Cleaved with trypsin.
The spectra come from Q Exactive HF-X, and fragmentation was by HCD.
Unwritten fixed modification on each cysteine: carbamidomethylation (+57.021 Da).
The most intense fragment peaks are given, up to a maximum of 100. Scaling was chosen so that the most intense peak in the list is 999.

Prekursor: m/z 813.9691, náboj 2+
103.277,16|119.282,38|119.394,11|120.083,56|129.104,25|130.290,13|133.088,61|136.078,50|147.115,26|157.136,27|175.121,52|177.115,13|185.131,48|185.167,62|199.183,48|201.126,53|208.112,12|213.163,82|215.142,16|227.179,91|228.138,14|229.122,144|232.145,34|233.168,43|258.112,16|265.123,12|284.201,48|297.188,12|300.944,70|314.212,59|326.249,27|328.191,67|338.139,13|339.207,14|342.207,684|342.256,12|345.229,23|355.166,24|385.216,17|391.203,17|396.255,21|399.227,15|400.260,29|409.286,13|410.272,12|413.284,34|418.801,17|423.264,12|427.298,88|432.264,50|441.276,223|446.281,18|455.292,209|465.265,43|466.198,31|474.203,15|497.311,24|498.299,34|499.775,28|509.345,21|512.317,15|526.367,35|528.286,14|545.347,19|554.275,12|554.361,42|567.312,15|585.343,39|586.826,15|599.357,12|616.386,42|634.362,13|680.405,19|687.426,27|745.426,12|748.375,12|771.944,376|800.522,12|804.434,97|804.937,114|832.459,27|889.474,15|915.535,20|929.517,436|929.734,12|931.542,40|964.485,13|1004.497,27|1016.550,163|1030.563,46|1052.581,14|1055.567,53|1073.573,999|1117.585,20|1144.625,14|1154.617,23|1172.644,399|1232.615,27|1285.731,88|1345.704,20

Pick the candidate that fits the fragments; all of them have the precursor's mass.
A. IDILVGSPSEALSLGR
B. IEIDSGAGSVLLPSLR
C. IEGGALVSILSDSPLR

A; IDILVGSPSEALSLGR. The b and y ion matches total 19 for A, 1 for B and 1 for C.

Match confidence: very strong
Explained peaks: 175.121 y1; 232.145 y2; 345.229 y3; 432.264 y4; 545.347 y5; 616.386 y6; 745.426 y7; 832.459 y8; 929.517 y9; 465.265 y9^2; 1016.550 y10; 1073.573 y11; 1172.644 y12; 586.826 y12^2; 1285.731 y13; 229.122 b2; 342.207 b3; 455.292 b4; 554.361 b5; 599.357 y6-NH3; 499.775 y10-H2O^2; 1055.567 y11-H2O; 528.286 y11-H2O^2; 634.362 y13-H2O^2; 680.405 b7-H2O; 201.126 a2; 314.212 a3; 427.298 a4; 526.367 a5; 157.136 internal-AL-CO; 185.131 internal-AL; 185.167 internal-LV-CO; 199.183 internal-IL-CO; 213.163 internal-LV; 227.179 internal-IL; 326.249 internal-ILV; 441.276 internal-DILV